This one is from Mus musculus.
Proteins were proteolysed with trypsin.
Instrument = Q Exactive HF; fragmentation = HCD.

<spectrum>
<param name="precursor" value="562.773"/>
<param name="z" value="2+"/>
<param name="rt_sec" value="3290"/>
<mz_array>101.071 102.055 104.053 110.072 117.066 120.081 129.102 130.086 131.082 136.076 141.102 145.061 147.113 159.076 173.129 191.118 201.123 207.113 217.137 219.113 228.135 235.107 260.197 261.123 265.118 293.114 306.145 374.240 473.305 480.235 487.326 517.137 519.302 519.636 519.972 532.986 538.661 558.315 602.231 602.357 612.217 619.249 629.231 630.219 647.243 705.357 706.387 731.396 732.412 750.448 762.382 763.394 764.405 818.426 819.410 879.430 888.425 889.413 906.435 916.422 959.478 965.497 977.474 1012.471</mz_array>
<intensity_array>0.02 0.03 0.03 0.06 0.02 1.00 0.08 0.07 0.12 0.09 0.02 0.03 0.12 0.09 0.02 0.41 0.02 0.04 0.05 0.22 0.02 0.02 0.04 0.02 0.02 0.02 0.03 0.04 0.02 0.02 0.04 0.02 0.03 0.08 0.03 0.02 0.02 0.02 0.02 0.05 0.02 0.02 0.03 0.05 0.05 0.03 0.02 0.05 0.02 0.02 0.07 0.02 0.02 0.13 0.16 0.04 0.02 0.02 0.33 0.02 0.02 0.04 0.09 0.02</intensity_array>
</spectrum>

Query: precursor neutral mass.
Subtract 1.00728 from the m/z and multiply the result by 2: 1123.531 Da.

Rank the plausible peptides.
FASGGCDNLIK
Confidence: very high, 99%

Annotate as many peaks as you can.
internal SG-CO at 117.066; imm. F at 120.081; y1-H2O+ at 129.102; y1-NH3+ at 130.086; internal AS-CO at 131.082; internal SG at 145.061; y1+ at 147.113; internal AS at 159.076; a2+ at 191.118; b2+ at 219.113; internal NL at 228.135; y2+ at 260.197; b3+ at 306.145; y10-H2O++ at 480.235; y4+ at 487.326; y6+ at 705.357; y7+ at 762.382; y8+ at 819.410; y9-H2O+ at 888.425; y9-NH3+ at 889.413; y9+ at 906.435; y10+ at 977.474

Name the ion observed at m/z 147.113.
The ion y1+ accounts for m/z 147.113: the last residue (K), charge 1+.

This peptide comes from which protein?
Protein SEC13 homolog (Sec13, Q9D1M0), residues 182 to 192.

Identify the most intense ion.
The m/z 120.081 peak is imm. F, meaning the immonium ion of phenylalanine.

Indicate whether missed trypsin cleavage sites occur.
Missed cleavages: none.